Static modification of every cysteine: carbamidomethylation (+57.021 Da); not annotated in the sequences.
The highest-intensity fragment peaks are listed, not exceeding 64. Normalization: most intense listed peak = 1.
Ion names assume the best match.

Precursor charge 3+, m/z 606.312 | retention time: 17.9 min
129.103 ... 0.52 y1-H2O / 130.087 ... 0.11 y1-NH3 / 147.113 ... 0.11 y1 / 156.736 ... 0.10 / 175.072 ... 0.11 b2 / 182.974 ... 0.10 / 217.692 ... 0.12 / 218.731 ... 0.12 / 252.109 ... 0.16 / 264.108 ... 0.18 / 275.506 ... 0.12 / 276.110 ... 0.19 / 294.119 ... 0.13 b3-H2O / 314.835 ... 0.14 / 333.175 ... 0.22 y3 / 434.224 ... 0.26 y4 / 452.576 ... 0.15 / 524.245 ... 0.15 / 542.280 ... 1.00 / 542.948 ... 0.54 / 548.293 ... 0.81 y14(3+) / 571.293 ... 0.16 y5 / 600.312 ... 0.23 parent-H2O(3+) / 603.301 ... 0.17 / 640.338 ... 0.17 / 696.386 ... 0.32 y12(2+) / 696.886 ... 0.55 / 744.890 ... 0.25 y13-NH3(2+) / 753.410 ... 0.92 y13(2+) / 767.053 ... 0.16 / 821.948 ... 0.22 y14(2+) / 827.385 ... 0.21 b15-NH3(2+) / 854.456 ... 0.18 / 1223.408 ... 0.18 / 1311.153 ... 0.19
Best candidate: SSHNLAVHRMIHTGEK, 0.90
Calculated mass: 1815.9162 Da; Cleavages seen: 7 of 15; Protein match: E3 ubiquitin-protein ligase ZFP91 (ZFP91, Q96JP5); Neutral mass: 1815.914 Da; Stretches of unproven order: L5-I11, G14-E15

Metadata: The sample was sourced from Homo sapiens. Recorded for this sample: strain: U2OS; treatment: untreated; time: 0 h; extract: His10-SUMO-2 conjugate purification (denaturing). The enzyme used for digestion was trypsin. The fragments were produced by HCD.